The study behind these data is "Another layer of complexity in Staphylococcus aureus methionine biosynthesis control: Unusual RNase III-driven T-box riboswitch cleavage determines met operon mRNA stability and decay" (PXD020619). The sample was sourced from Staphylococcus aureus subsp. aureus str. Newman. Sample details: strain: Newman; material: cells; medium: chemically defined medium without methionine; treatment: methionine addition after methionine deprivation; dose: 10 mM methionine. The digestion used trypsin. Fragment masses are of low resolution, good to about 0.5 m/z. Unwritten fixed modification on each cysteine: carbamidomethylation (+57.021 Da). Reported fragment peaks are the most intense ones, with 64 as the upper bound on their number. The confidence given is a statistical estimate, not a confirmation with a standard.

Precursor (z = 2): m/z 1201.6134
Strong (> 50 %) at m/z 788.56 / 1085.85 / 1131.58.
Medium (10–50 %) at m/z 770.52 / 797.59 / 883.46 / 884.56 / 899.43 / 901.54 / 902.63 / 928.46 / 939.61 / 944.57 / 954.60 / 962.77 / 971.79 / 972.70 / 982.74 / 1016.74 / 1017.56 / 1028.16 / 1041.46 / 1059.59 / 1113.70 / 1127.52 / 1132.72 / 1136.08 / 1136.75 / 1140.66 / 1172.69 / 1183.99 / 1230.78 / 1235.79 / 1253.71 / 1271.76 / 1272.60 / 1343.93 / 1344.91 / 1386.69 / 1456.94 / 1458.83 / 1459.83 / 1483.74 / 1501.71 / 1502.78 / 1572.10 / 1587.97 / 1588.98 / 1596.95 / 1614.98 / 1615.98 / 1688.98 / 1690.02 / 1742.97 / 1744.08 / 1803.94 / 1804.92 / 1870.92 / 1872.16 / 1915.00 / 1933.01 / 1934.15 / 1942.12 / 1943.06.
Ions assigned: y7+ = 788.56, y8+ +L = 901.54, y9+ +D = 1016.74, y10+ +D = 1131.58, y11+ +V = 1230.78, y12+ +L = 1343.93, y13+ +D = 1458.83, y14+ +E = 1587.97, y15+ +T = 1688.98, y16+ +D = 1803.94, y17+ +E = 1933.01, b9+ = 944.57, b10+ +D = 1059.59, b11+ +L = 1172.69, b12+ +V = 1271.76, b13+ +D = 1386.69, b14+ +D = 1501.71, b15+ +L = 1614.98, b16+ +K = 1742.97, b17+ +Q = 1870.92, b18+ +A = 1942.12, b19++ +L = 1028.16, b20++ +D = 1085.85, y7-H2O+ = 770.52, y10-H2O+ = 1113.70, y17-H2O+ = 1915.00, b8-H2O+ = 797.59, b12-H2O+ = 1253.71, b14-H2O+ = 1483.74, b15-H2O+ = 1596.95, y8+ isotope = 902.63, y9+ isotope = 1017.56, y10+ isotope = 1132.72, b12+ isotope = 1272.60, y12+ isotope = 1344.91, y13+ isotope = 1459.83, b14+ isotope = 1502.78, y14+ isotope = 1588.98, b15+ isotope = 1615.98, y15+ isotope = 1690.02, b16+ isotope = 1744.08, y16+ isotope = 1804.92, y17+ isotope = 1934.15, b18+ isotope = 1943.06
Candidate peptides:
1) ISVGIEDTEDLVDDLKQALDTL (99%)
Modifications: none; Formula: C103H172N24O41; Calculated mass: 2401.2112 Da; Explained intensity: 71%; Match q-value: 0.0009; Organism: Staphylococcus aureus; Observed mass: 2401.212 Da; Stretches of unproven order: I1-I5, T21-L22